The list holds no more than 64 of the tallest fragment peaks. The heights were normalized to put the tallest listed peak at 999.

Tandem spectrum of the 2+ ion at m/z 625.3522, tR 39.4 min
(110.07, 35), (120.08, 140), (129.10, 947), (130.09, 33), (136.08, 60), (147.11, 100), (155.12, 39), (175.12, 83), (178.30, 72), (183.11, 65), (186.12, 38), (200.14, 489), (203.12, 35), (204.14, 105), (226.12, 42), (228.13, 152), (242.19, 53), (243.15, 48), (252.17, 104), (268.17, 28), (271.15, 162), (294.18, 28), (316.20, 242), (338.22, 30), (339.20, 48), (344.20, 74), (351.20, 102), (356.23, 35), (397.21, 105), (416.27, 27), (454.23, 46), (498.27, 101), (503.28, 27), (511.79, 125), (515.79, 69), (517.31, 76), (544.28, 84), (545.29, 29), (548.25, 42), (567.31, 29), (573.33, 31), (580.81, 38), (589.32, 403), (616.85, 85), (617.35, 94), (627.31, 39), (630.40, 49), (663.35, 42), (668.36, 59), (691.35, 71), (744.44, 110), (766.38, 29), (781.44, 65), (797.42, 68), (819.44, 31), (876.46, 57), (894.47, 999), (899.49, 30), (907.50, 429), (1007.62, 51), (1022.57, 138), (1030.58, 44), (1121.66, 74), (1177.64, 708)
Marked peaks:
- y1 +K, 147.11
- y2 +G, 204.14
- y3 +F, 351.20
- y4 +F, 498.27
- y5 +E, 627.31
- y7 +GL, 797.42
- y8 +P, 894.47
- y9 +K, 1022.57
- y9++, 511.79
- b2 +NL, 228.13
- b3 +K, 356.23
- b8, 899.49
- y1-H2O, 129.10
- y1-NH3, 130.09
- y2-H2O, 186.12
- y8-H2O, 876.46
- y9-NH3++, 503.28
- b3-H2O, 338.22
- b3-NH3, 339.20
- a2, 200.14
- internal-PGL, 268.17
- internal-PGLEF, 544.28
- internal-PGLEFF, 691.35
- immonium F, 120.08
Best candidate: NLKPGLEFFGK
Probability: 0.99
Molecular formula: C60H92N14O15 | Mass error: +2.5 ppm | Bond coverage: 8 of 10 | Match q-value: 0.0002 | Observed mass: 1248.690 Da | Order not shown by the fragments: N1-L2, G5-L6
Likely also present: KNILLTIGSYK/2 at m/z 625.38, with y3 397.21, y5 567.31, y6 668.36, y7 781.44, y9 1007.62, y10 1121.66

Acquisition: Proteins were proteolysed with trypsin. Setup: Orbitrap Fusion Lumos, HCD.